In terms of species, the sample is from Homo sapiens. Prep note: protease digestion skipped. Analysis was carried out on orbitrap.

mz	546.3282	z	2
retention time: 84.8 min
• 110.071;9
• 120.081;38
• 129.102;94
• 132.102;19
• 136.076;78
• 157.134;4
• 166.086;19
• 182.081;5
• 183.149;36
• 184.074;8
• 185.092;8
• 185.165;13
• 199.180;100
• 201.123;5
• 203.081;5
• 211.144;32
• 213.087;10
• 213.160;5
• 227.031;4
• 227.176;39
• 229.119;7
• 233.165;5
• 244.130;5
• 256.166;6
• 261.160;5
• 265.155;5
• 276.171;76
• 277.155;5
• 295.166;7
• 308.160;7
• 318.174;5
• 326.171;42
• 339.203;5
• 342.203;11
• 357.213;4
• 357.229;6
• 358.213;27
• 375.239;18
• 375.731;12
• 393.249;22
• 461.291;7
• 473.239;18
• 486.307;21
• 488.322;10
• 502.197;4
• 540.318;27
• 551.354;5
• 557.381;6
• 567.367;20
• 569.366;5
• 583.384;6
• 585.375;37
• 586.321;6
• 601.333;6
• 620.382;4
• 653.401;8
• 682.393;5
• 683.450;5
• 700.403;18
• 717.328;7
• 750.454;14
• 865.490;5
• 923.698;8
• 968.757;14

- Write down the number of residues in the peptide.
  A total of 9 residues.

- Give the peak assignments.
  imm(F) 120.081, y1 166.086, a2 199.180, b2 227.176, y2 265.155, int. LDP 326.171, b3 342.203, int. PIF 358.213, y3-H2O 375.239, y6^2 375.731, y3 393.249, int. DPIF 473.239, int. PIFK 486.307, int. IFKV 488.322, y4 540.318, int. PIFKV 585.375, y5 653.401, y6 750.454

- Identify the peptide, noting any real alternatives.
  ILDPIFKVF
Confidence: 99%